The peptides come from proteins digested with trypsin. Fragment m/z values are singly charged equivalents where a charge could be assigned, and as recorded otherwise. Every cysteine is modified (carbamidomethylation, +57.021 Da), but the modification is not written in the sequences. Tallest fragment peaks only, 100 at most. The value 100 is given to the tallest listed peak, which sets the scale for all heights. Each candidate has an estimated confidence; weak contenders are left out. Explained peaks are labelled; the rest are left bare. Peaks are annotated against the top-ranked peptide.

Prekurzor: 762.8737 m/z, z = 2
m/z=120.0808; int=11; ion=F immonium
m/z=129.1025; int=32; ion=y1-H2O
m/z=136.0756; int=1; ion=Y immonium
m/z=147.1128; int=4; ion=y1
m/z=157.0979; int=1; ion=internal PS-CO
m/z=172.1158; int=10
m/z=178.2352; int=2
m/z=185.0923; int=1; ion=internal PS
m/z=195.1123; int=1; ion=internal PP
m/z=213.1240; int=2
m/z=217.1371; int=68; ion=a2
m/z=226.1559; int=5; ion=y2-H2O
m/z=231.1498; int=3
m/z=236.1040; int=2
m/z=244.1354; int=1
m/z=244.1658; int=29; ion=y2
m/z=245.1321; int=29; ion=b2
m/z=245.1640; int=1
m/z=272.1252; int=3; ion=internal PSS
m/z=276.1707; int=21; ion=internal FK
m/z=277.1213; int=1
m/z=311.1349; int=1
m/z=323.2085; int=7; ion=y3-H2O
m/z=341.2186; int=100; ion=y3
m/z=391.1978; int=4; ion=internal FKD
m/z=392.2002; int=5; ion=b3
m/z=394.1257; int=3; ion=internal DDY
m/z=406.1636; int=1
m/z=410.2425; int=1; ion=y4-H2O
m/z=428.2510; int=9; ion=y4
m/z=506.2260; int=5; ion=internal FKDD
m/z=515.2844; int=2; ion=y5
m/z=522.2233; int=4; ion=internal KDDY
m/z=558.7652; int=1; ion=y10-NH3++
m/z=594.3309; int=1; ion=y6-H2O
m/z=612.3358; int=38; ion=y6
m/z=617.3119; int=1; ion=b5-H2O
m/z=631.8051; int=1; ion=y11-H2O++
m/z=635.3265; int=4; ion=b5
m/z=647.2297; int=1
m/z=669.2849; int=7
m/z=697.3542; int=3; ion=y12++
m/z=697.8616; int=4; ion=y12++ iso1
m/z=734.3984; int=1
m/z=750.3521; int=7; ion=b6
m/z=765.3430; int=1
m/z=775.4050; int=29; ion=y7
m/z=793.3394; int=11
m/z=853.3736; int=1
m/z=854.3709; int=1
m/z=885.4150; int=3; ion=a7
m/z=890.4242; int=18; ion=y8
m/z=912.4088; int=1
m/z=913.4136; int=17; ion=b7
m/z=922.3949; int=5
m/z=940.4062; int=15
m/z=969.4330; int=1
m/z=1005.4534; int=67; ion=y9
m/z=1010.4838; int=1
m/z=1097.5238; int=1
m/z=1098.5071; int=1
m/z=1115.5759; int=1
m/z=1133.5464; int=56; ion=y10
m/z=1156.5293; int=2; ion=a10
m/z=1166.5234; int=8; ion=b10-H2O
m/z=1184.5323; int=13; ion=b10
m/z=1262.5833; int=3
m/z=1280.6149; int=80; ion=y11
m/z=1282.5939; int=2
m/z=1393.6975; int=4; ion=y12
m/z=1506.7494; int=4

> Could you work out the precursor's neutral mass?
Neutral mass = 2 × (m/z − 1.00728) = 1523.733 Da.

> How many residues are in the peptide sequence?
13 residues long.

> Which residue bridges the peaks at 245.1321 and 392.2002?
Subtraction gives 147.0681, which matches the residue mass of phenylalanine (F) (147.0684).

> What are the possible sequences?
#1 MIFKDDYPSSPPK | 99%

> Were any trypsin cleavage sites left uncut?
Number missed: 1, directly after K4.

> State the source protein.
SFRICE_003562 (LOC118268950, A0A2H1VQQ8, Spodoptera frugiperda), residues 62 to 74.

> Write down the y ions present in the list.
y1, y2, y3, y4, y5, y6, y7, y8, y9, y10, y11 and y12.